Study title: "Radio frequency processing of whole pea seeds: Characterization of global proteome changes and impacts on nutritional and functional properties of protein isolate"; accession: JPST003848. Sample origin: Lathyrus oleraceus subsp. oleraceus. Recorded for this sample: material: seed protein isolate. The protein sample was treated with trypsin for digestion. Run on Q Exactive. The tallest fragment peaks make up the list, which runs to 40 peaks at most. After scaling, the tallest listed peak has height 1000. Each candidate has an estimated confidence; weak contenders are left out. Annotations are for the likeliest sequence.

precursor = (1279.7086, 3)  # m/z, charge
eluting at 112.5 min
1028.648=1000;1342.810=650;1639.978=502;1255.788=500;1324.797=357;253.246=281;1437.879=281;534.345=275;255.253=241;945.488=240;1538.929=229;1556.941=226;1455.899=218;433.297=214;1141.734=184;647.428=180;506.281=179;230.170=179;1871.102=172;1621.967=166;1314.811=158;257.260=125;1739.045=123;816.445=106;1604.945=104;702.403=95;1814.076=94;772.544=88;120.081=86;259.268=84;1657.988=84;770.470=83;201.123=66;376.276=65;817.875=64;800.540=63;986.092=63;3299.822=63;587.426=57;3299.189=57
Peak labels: 587.426 (b1 +[TMT6plex]-K[TMT6plex]), 800.540 (b3 +NV), 1028.648 (b5 +LD), 1141.734 (b6 +I), 1255.788 (b7 +N), 1342.810 (b8 +S), 1455.899 (b9 +L), 1556.941 (b10 +T), 1657.988 (b11 +T), 1814.076 (b13 +VG), 1871.102 (b14 +G), 1324.797 (b8-H2O), 1437.879 (b9-H2O), 1538.929 (b10-H2O), 1639.978 (b11-H2O), 1739.045 (b12-H2O), 772.544 (a3), 1314.811 (a8), 201.123 (int. SL), 120.081 (imm(F)), 230.170 (intact tag)
Suggested sequence: [TMT6plex]-K[TMT6plex]NVLDINSLTTVGGVIGQGFDILGSTVDNLTAF
Est. probability: 90%
Other possibilities: none
Modifications: a TMT 6/10/11-plex tag on the N-terminus and a TMT 6/10/11-plex tag on K1; Calculated monoisotopic mass: 3836.0977 Da; Precursor error: +1.6 ppm; Intensity explained: 66%; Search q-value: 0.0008; Measured neutral mass: 3836.104 Da; Termini: one end was not made by the enzyme; Order not shown by the fragments: N2-V3, L4-D5, V12-G13, V15-F33